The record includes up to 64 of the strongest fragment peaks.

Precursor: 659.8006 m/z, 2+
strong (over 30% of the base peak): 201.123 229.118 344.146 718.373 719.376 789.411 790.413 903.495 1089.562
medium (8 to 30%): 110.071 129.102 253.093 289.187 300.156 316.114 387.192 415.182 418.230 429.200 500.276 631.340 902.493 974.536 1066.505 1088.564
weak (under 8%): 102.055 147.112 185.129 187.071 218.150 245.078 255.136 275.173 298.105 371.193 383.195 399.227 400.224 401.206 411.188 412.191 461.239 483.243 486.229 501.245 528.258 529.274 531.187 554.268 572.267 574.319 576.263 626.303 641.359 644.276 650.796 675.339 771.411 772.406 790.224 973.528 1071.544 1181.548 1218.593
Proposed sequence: HDYDIVDADGAK
Confidence in the match: highly likely, 90%
Modifications: none; Elemental formula: C56H83N15O22; Calculated mass: 1317.5837 Da; Intensity explained: 15%; Backbone bonds with an ion: 9 of 11; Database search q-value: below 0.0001
Interpreted peaks: y2-NH3 201.12, imm(H) 110.07, b2 253.09, y1-H2O 129.10, y10 1066.51, y1 147.11, y2 218.15, y11 1181.55, y3 275.17, b4 531.19, y6 576.26, y7 675.34, y5 461.24, b5 644.28, prec-H2O++ 650.80
Probable co-eluting peptide: VEDALASGGVEAAK, 2+, precursor 658.84. Ions: b2 229.12, y3 289.19, b3 344.15, b4 415.18, y4 418.23, y6 574.32, y7 631.34, y8 718.37, y9 789.41, y10 902.49, y12 1088.56

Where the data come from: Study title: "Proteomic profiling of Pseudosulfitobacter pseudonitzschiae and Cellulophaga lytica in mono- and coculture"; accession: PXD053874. The study's record names Cellulophaga lytica and Pseudosulfitobacter pseudonitzschiae. Sample conditions: material: cells from agar colonies; medium: RMAR agar (1.2% agar). For digestion, trypsin was used. Instrument: Orbitrap Exploris 480, HCD.